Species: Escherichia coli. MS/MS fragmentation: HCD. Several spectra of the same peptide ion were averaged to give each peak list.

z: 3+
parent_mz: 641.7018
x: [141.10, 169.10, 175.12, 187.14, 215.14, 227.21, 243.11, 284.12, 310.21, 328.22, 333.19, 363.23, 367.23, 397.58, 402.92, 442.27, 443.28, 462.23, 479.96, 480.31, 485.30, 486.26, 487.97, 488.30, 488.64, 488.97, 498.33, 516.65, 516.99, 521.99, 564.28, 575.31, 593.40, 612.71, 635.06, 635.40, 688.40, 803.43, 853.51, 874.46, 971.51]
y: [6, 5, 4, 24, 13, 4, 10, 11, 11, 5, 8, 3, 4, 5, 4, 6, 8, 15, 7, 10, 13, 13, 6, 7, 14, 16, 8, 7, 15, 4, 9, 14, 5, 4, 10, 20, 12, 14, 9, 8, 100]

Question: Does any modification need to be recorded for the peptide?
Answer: No, none.

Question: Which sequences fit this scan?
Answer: {"LTILGINQVPADLIEASR": "99%"}

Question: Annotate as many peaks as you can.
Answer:
- 141.10: internal PA-CO
- 169.10: internal PA
- 175.12: y1
- 187.14: a2
- 215.14: b2
- 243.11: internal NQ
- 284.12: internal PAD
- 310.21: b3-H2O
- 328.22: b3
- 333.19: y3
- 462.23: y4
- 480.31: b5-H2O
- 486.26: y9++
- 498.33: b5
- 575.31: y5
- 593.40: b6-H2O
- 688.40: y6
- 803.43: y7
- 853.51: b8
- 874.46: y8
- 971.51: y9